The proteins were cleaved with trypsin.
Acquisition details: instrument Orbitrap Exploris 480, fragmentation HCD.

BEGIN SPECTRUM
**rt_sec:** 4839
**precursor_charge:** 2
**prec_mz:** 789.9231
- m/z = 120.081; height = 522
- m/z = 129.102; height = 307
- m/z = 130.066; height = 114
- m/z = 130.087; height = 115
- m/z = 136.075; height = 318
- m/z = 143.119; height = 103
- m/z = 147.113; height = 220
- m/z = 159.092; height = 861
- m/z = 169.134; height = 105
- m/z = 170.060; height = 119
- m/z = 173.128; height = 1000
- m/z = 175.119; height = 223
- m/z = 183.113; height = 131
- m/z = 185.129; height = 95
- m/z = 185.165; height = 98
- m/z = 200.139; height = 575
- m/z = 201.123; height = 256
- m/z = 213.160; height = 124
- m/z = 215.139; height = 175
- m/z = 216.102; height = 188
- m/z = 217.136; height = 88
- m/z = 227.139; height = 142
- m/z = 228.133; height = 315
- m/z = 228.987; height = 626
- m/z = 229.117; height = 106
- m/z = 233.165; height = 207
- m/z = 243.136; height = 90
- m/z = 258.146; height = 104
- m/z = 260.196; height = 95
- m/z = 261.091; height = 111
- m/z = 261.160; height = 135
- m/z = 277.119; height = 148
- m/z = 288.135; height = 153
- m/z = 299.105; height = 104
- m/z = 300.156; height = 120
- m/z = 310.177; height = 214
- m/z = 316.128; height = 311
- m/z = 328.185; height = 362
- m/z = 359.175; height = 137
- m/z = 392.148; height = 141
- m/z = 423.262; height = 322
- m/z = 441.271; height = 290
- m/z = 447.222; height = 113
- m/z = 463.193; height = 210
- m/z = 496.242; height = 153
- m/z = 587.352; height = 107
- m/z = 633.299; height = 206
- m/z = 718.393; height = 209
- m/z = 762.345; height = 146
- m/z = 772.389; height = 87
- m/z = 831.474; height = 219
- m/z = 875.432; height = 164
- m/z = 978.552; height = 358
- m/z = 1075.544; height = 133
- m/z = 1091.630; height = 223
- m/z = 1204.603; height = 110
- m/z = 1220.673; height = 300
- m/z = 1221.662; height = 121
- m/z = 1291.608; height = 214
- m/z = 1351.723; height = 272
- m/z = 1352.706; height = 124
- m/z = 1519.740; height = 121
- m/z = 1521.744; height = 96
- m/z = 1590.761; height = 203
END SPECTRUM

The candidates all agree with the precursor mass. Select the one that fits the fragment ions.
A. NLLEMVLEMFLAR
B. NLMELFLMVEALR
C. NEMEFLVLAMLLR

The answer is B.

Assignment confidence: 0.99
Fragment assignments: y1 = 175.12 | y5 = 587.35 | y6 = 718.39 | y7 = 831.47 | y8 = 978.55 | y9 = 1091.63 | y10 = 1220.67 | y11 = 1351.72 | b2 = 228.13 | b3 = 359.18 | a2 = 200.14 | internal VEA = 300.16 | imm(F) = 120.08